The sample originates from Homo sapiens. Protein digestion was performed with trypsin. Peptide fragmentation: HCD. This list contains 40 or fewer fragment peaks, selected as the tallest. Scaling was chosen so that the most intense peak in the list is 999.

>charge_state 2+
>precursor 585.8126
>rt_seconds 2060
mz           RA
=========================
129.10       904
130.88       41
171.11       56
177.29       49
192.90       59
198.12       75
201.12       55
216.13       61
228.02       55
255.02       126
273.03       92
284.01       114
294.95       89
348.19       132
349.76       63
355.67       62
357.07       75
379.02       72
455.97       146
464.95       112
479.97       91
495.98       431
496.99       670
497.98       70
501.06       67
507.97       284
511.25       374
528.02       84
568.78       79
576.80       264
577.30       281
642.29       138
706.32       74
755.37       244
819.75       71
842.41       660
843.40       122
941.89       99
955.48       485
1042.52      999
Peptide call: KSISLMYGGSK [0.99]
Elemental formula: C51H87N13O16S
Theoretical neutral mass: 1169.6114 Da
Protein match: Src-like-adapter (SLA, Q13239)
Protein positions: 252-262
Protein's organism: Homo sapiens
Measured neutral mass: 1169.611 Da
Assignments:
348.19: y4+
511.25: y5+
642.29: y6+
755.37: y7+
842.41: y8+
955.48: y9+
1042.52: y10+
216.13: b2+
129.10: y1-H2O+
198.12: b2-H2O+
576.80: precursor-H2O++
577.30: precursor-NH3++
201.12: SI internal